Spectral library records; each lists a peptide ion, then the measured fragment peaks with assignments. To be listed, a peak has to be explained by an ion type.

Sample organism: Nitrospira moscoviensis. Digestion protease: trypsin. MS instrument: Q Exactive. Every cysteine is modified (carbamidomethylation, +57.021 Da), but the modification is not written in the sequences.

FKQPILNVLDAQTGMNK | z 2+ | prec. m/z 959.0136
(183.1479 m/z, 24) <internal-PI-28>
(211.1427 m/z, 19) <internal-PI>
(228.1333 m/z, 16) <internal-LN>
(258.1582 m/z, 27) <b2-18>
(261.1536 m/z, 25) <y2>
(276.1701 m/z, 89) <b2>
(386.2179 m/z, 20) <b3-18>
(404.2275 m/z, 100) <b3>
(438.2708 m/z, 20) <internal-PILN>
(449.2171 m/z, 19) <y4>
(537.3387 m/z, 26) <internal-PILNV>
(550.2657 m/z, 48) <y5>
(678.3131 m/z, 18) <y6>
(749.3615 m/z, 39) <y7>
(812.4299 m/z, 31) <y15-18(2+)>
(977.4621 m/z, 26) <y9>
(1190.5807 m/z, 27) <y11>
(1513.8083 m/z, 38) <y14>
(1514.7994 m/z, 48) <y14 iso1>
Confidence in the match: high

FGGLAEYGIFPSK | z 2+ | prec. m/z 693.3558
(120.0804 m/z, 99) <F immonium>
(129.1019 m/z, 21) <y1-18>
(130.0859 m/z, 7) <y1-17>
(136.0751 m/z, 27) <Y immonium>
(143.1177 m/z, 20) <internal-GL-28>
(147.1118 m/z, 24) <y1>
(171.1119 m/z, 9) <internal-GL>
(177.1017 m/z, 10) <a2>
(185.0909 m/z, 7) <internal-PS>
(201.0859 m/z, 7) <internal-AE>
(205.0961 m/z, 38) <b2>
(216.1333 m/z, 7) <y2-18>
(217.1334 m/z, 6) <internal-FP-28>
(228.1328 m/z, 13) <internal-GGL>
(234.1434 m/z, 24) <y2>
(245.1267 m/z, 7) <internal-FP>
(262.1173 m/z, 87) <b3>
(299.1690 m/z, 10) <internal-GGLA>
(313.1841 m/z, 12) <y3-18>
(331.1957 m/z, 100) <y3>
(334.1746 m/z, 7) <internal-YGI>
(421.1682 m/z, 7) <internal-AEYG>
(460.2531 m/z, 6) <y4-18>
(478.2640 m/z, 38) <y4>
(648.3727 m/z, 15) <y6>
(811.4337 m/z, 15) <y7>
(1011.5128 m/z, 18) <y9>
Confidence in the match: high

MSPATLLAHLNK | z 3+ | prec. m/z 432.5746
(104.0528 m/z, 100) <M immonium>
(110.0711 m/z, 53) <H immonium>
(129.1018 m/z, 38) <y1-18>
(130.0863 m/z, 13) <y1-17>
(147.1126 m/z, 22) <y1>
(191.0838 m/z, 74) <a2>
(219.0795 m/z, 23) <b2>
(252.1326 m/z, 12) <internal-PAT-18>
(261.1546 m/z, 20) <y2>
(270.1429 m/z, 26) <internal-PAT>
(322.1877 m/z, 27) <internal-LAH>
(359.8830 m/z, 21) <y10(3+)>
(374.2391 m/z, 15) <y3>
(383.2279 m/z, 11) <internal-PATL>
(511.2937 m/z, 22) <y4>
(582.3320 m/z, 26) <y5>
(695.4175 m/z, 29) <y6>
(980.5733 m/z, 11) <y9>
Confidence in the match: high

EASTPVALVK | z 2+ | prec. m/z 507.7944
(72.0812 m/z, 39) <V immonium>
(74.0603 m/z, 51) <T immonium>
(84.0445 m/z, 46) <E-18 immonium>
(84.0811 m/z, 34) <K-17 immonium>
(86.0967 m/z, 100) <L/I immonium>
(102.0552 m/z, 27) <a1>
(129.1020 m/z, 55) <y1-18>
(130.0859 m/z, 23) <y1-17>
(147.1120 m/z, 38) <y1>
(173.0912 m/z, 53) <a2>
(183.0761 m/z, 29) <b2-18>
(246.1788 m/z, 19) <y2>
(268.1635 m/z, 42) <internal-PVA>
(313.7133 m/z, 32) <y6(2+)>
(359.2637 m/z, 18) <y3>
(381.2471 m/z, 51) <internal-PVAL>
(430.3005 m/z, 29) <y4>
(626.4216 m/z, 74) <y6>
Confidence in the match: high

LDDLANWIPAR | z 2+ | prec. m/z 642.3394
(175.1186 m/z, 79) <y1>
(201.1227 m/z, 47) <a2>
(229.1169 m/z, 43) <b2>
(326.1819 m/z, 30) <y3-17>
(343.2063 m/z, 100) <y3>
(344.1432 m/z, 68) <b3>
(456.2901 m/z, 35) <y4>
(1055.5481 m/z, 17) <y9>
Confidence in the match: high

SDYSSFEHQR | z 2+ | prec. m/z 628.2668
(136.0751 m/z, 100) <Y immonium>
(175.1176 m/z, 21) <y1>
(203.0650 m/z, 11) <b2>
(286.1457 m/z, 7) <y2-17>
(303.1773 m/z, 11) <y2>
(440.2334 m/z, 15) <y3>
(569.2759 m/z, 12) <y4>
(803.3719 m/z, 26) <y6>
(890.4026 m/z, 31) <y7>
Confidence in the match: high